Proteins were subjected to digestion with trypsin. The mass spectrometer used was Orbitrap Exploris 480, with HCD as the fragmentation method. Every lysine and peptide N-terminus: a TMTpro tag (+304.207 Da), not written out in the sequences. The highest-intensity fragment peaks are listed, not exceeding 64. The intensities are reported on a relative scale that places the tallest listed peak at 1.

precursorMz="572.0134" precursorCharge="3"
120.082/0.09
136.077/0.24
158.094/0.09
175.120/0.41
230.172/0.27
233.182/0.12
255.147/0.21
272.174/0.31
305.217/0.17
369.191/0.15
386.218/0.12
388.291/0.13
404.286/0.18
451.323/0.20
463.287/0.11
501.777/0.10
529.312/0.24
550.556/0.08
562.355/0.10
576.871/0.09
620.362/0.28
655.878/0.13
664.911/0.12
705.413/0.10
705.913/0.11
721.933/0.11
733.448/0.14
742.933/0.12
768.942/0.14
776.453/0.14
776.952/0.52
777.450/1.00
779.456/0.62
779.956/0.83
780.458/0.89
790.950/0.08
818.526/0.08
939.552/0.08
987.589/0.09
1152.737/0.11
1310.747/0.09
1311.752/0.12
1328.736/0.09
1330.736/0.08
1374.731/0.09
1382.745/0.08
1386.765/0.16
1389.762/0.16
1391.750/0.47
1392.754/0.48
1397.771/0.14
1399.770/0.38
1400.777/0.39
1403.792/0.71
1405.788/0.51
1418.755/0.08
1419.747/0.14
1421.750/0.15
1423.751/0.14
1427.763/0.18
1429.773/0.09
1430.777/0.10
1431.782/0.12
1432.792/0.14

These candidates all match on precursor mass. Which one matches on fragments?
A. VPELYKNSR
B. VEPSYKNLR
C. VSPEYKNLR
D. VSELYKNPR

Best fit: D

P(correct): 99%
Ions assigned: 136.077 immonium Y | 158.094 y1-NH3 | 175.120 y1 | 255.147 y2-NH3 | 272.174 y2 | 305.217 tag ion | 369.191 y3-NH3 | 386.218 y3 | 404.286 b1 | 620.362 b3 | 655.878 y8++ | 664.911 b6++ | 721.933 b7++ | 733.448 b4 | 818.526 y4 | 1310.747 y8 | 1311.752 y8 M+1